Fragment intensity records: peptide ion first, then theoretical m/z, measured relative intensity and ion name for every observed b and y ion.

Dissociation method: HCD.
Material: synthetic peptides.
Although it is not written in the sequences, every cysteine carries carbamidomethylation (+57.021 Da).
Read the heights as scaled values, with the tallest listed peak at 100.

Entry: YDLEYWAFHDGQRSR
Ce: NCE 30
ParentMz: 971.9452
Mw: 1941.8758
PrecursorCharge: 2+
MZ: [175.119, 262.151, 279.098, 392.182, 521.224, 603.332, 630.305, 711.837, 718.359, 776.358, 832.900, 870.367, 890.414, 1225.531, 1340.558, 1551.709]
y: [9, 3, 3, 3, 8, 61, 7, 19, 2, 4, 100, 2, 3, 2, 26, 8]
label: ["y1", "y2", "b2", "b3", "b4", "y5", "y10++", "y11++", "y6", "y12++", "y13++", "b6", "y14++", "b9", "b10", "y12"]

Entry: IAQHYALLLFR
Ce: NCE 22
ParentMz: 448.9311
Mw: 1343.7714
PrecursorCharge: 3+
MZ: [175.119, 185.128, 218.139, 225.627, 274.681, 307.158, 313.187, 322.187, 331.223, 342.677, 366.742, 399.219, 435.271, 448.274, 450.246, 455.761, 512.303, 516.803, 548.355, 580.832, 585.837, 613.309, 616.351, 661.440, 684.346, 732.477, 797.430, 895.540, 910.515, 1023.599, 1032.599]
y: [4, 12, 6, 1, 12, 3, 1, 28, 4, 11, 1, 9, 70, 2, 3, 6, 1, 16, 46, 17, 1, 4, 100, 17, 30, 7, 32, 6, 7, 1, 2]
label: ["y1", "b2", "y3++", "b4++", "y4++", "b5++", "b3", "y2", "y5++", "b6++", "y6++", "b7++", "y3", "y7++", "b4", "b8++", "b9++", "y8++", "y4", "y9++", "b10++", "b5", "y10++", "y5", "b6", "y6", "b7", "y7", "b8", "b9", "y8"]

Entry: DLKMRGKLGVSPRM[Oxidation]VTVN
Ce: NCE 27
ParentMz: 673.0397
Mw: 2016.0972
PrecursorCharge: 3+
MZ: [133.061, 229.118, 232.129, 415.239, 471.781, 500.292, 549.826, 593.342, 644.355, 830.953, 842.971, 893.495, 895.000, 919.467, 943.029]
y: [100, 11, 18, 3, 12, 4, 13, 11, 5, 6, 10, 31, 9, 7, 81]
label: ["y1", "b2", "y2", "b7++", "b8++", "b9++", "b10++", "b11++", "b5", "y15++", "b15++", "b16++", "y16++", "y8", "b17++"]

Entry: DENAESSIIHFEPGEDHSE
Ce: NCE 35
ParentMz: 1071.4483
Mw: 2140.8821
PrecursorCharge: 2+
MZ: [148.060, 235.092, 245.077, 359.120, 372.151, 430.157, 487.178, 559.199, 592.236, 616.221, 646.231, 673.242, 733.263, 748.836, 770.295, 792.352, 846.348, 856.874, 892.392, 899.338, 949.414, 954.406, 959.432, 1013.935, 1046.406, 1096.491, 1183.465, 1243.559, 1296.549, 1372.602, 1409.633, 1496.665, 1583.697]
y: [2, 4, 27, 35, 31, 31, 14, 17, 5, 4, 5, 7, 6, 1, 100, 5, 5, 2, 2, 13, 6, 3, 2, 2, 13, 11, 24, 6, 8, 9, 2, 2, 1]
label: ["y1", "y2", "b2", "b3", "y3", "b4", "y4", "b5", "y10++", "y5", "b6", "y6", "b7", "y13++", "y7", "y14++", "b8", "y15++", "y16++", "y8", "y17++", "b17++", "b9", "y18++", "y9", "b10", "y10", "b11", "y11", "b12", "y12", "y13", "y14"]

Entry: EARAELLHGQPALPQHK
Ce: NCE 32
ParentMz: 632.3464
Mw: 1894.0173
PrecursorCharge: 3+
MZ: [147.113, 284.172, 395.732, 460.751, 489.262, 509.283, 553.291, 556.802, 601.817, 622.367, 637.336, 670.352, 693.404, 693.878, 783.436, 790.457, 806.434, 920.495, 975.537, 977.516, 1105.575]
y: [39, 24, 8, 41, 51, 46, 100, 7, 6, 6, 37, 23, 8, 35, 87, 85, 22, 22, 16, 7, 21]
label: ["y1", "y2", "y7++", "b8++", "b9++", "y4", "b10++", "y10++", "b11++", "y5", "b12++", "b6", "y6", "b13++", "b7", "y7", "b15++", "b8", "y9", "b9", "b10"]

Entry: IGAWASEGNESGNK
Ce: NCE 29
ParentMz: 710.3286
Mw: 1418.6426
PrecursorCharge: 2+
MZ: [147.113, 171.113, 242.150, 261.156, 318.177, 405.209, 428.229, 499.266, 534.252, 586.298, 589.757, 625.276, 648.295, 705.316, 715.341, 772.362, 834.359, 921.391, 992.428, 1178.507, 1249.544, 1306.566]
y: [8, 31, 27, 4, 10, 19, 18, 19, 4, 2, 13, 3, 5, 41, 3, 3, 25, 100, 91, 17, 3, 15]
label: ["y1", "b2", "b3", "y2", "y3", "y4", "b4", "b5", "y5", "b6", "y11++", "y12++", "y6", "y7", "b7", "b8", "y8", "y9", "y10", "y11", "y12", "y13"]

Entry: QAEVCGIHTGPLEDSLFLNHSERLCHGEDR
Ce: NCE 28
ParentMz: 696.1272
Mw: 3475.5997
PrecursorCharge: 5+
MZ: [175.119, 200.103, 290.146, 465.878, 503.892, 541.587, 590.609, 629.783, 632.311, 657.315, 695.657, 698.313, 738.671, 740.357, 754.346, 755.334, 776.366, 808.717, 811.876, 812.381, 827.724, 885.410, 941.952, 985.469, 1017.138, 1042.982, 1107.503, 1445.188]
y: [54, 15, 28, 11, 12, 18, 28, 44, 10, 10, 22, 51, 10, 11, 9, 92, 16, 16, 90, 81, 15, 100, 23, 30, 10, 33, 23, 9]
label: ["y1", "b2", "y2", "y11+++", "y12+++", "y13+++", "y14+++", "y10++", "b12++", "y16+++", "y17+++", "y11++", "y18+++", "b20+++", "b14++", "y12++", "y19+++", "y20+++", "y13++", "b22+++", "y21+++", "y14++", "y15++", "y16++", "y26+++", "y17++", "y18++", "y25++"]

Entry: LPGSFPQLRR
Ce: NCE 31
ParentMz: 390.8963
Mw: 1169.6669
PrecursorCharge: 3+
MZ: [175.119, 211.144, 222.656, 331.220, 335.211, 408.746, 444.304, 452.262, 480.772, 529.299, 572.363, 669.415, 816.484, 903.516, 960.537]
y: [9, 1, 1, 1, 11, 5, 1, 14, 100, 40, 1, 6, 1, 1, 1]
label: ["y1", "b2", "y3++", "y2", "y5++", "y6++", "y3", "y7++", "y8++", "y9++", "y4", "y5", "y6", "y7", "y8"]

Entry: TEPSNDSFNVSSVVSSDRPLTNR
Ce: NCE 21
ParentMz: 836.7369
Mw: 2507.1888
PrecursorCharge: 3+
MZ: [231.098, 328.150, 378.727, 415.182, 665.857, 709.373, 758.908, 815.929, 889.463, 932.979, 990.493, 1047.514, 1091.030, 1139.557]
y: [73, 3, 5, 3, 3, 15, 6, 11, 13, 20, 14, 16, 19, 100]
label: ["b2", "b3", "y6++", "b4", "y12++", "y13++", "y14++", "y15++", "y16++", "y17++", "y18++", "y19++", "y20++", "y21++"]

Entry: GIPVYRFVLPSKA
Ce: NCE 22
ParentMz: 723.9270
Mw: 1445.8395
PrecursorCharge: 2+
MZ: [171.113, 218.150, 268.166, 305.182, 367.234, 402.235, 515.319, 530.297, 571.840, 638.874, 679.403, 695.416, 761.456, 917.557, 932.535, 1045.619, 1080.620, 1229.704, 1276.741]
y: [3, 4, 2, 1, 1, 36, 9, 3, 2, 100, 5, 1, 1, 1, 9, 34, 2, 3, 4]
label: ["b2", "y2", "b3", "y3", "b4", "y4", "y5", "b5", "b10++", "y11++", "b12++", "y12++", "y7", "y8", "b8", "b9", "y9", "b11", "y11"]

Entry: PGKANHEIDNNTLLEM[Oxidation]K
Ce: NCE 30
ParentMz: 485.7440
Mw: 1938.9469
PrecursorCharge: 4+
MZ: [147.113, 155.081, 268.641, 283.176, 294.148, 303.161, 321.495, 354.214, 359.509, 367.683, 397.523, 423.191, 431.206, 481.738, 536.275, 538.760, 547.263, 595.781, 605.315, 646.305, 649.359, 702.847, 734.358, 750.407, 847.442, 962.469]
y: [20, 7, 6, 4, 29, 5, 5, 3, 3, 12, 4, 24, 9, 29, 100, 62, 6, 65, 6, 27, 42, 6, 4, 7, 4, 4]
label: ["y1", "b2", "y4++", "b3", "y2", "b6++", "b9+++", "b4", "b10+++", "b7++", "b11+++", "y3", "b12+++", "b9++", "y4", "b10++", "y9++", "b11++", "b6", "b12++", "y5", "b13++", "b7", "y6", "b8", "b9"]